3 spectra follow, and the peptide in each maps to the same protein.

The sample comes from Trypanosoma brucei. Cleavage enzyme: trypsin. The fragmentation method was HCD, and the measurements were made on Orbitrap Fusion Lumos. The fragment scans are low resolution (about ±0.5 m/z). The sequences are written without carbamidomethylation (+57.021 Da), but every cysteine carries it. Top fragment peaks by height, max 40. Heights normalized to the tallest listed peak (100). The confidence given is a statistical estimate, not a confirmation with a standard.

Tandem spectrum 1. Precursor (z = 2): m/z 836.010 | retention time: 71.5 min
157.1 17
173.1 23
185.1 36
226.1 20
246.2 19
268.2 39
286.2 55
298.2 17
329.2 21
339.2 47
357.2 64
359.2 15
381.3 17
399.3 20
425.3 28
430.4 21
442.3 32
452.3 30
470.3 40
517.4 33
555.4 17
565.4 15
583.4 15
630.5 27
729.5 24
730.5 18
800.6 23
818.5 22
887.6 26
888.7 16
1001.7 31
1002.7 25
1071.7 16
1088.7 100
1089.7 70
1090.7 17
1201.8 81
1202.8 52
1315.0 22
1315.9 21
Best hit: LATALLSNSAVLSAIVK
Reliability: confident, 99%
Fragment matches:
a2	157.1
b2	185.1
y2	246.2
b3-18	268.2
b3	286.2
a4	329.2
b4-18	339.2
b4	357.2
y3	359.2
y4	430.4
a5	442.3
b5-18	452.3
b5	470.3
y5	517.4
a6	555.4
b6-18	565.4
b6	583.4
y6	630.5
y7	729.5
y8	800.6
y9	887.6
y9 13C	888.7
y10	1001.7
y10 13C	1002.7
y11-17	1071.7
y11	1088.7
y11 13C	1089.7
y12	1201.8
y12 13C	1202.8
y13	1315.0
y13 13C	1315.9

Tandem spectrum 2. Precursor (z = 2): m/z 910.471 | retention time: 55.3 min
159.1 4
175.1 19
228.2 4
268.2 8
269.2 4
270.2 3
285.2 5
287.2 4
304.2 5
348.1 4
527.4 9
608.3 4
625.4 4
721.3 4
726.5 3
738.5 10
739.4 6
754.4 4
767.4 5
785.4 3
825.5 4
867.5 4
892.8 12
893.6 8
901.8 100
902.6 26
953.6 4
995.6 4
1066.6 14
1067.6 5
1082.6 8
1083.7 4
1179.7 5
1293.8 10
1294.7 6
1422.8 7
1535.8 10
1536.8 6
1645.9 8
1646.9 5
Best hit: QRIENIAQELSSFER
Reliability: confident, 99%
Fragment matches:
y1	175.1
b2-17	268.2
b2	285.2
y2-17	287.2
y2	304.2
b4	527.4
y5-17	608.3
y5	625.4
y6-17	721.3
a6	726.5
y6	738.5
y6 13C	739.4
b6	754.4
b7	825.5
y7	867.5
precursor-18^2+	901.8
b8	953.6
y8	995.6
y9	1066.6
y9 13C	1067.6
b9	1082.6
b9 13C	1083.7
y10	1179.7
y11	1293.8
y11 13C	1294.7
y12	1422.8
y13	1535.8
y13 13C	1536.8
b14	1645.9
b14 13C	1646.9

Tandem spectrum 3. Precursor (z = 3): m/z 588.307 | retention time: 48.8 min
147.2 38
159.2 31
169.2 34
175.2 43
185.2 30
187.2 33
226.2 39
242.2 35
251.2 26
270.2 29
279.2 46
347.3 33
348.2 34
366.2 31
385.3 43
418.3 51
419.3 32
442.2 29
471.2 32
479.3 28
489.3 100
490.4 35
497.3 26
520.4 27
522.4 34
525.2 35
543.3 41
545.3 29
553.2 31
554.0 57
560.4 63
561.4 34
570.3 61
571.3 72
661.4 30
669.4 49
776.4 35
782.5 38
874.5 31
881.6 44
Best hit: KLGVDMTELDTAAAATR
Reliability: confident, 99%
Fragment matches:
y1	175.2
b2	242.2
y3	347.3
y4	418.3
y5	489.3
y5 13C	490.4
y6	560.4
y7	661.4
y8	776.4
b8	874.5

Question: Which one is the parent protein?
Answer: Uncharacterized protein (Tb11.47.0024, Q387C7).

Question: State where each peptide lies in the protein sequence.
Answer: LATALLSNSAVLSAIVK (487-503), QRIENIAQELSSFER (543-557), KLGVDMTELDTAAAATR (567-583).

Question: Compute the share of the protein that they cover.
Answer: They cover 6% of the protein, 49 of its 874 residues.